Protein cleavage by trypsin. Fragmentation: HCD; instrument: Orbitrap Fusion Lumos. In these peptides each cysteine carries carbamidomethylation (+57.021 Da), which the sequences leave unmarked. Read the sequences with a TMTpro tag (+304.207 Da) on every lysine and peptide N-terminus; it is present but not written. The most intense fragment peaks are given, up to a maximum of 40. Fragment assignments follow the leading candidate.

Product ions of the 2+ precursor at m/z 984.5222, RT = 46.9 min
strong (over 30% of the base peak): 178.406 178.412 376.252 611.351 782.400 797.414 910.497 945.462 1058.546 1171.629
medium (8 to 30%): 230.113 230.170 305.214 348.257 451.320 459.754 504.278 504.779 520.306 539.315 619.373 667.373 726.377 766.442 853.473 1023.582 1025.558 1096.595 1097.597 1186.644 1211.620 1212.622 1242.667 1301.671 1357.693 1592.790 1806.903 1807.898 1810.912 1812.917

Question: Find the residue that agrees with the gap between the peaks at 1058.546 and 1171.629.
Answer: The match is leucine or isoleucine (L/I): gap 113.083, residue mass 113.084.

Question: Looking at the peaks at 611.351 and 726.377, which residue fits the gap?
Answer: Gap 115.026: aspartate (D), residue mass 115.027.

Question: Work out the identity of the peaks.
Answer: 451.320 y1, 611.351 y2, 726.377 y3, 797.414 y4, 910.497 y5, 1023.582 y6, 1186.644 y7, 1301.671 y8, 1592.790 y10, 376.252 b1, 539.315 b2, 667.373 b3, 782.400 b4, 945.462 b5, 1058.546 b6, 1171.629 b7, 1242.667 b8, 1357.693 b9, 348.257 a1, 305.214 cleaved tag

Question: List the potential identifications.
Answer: AYQDYILADCK [99%]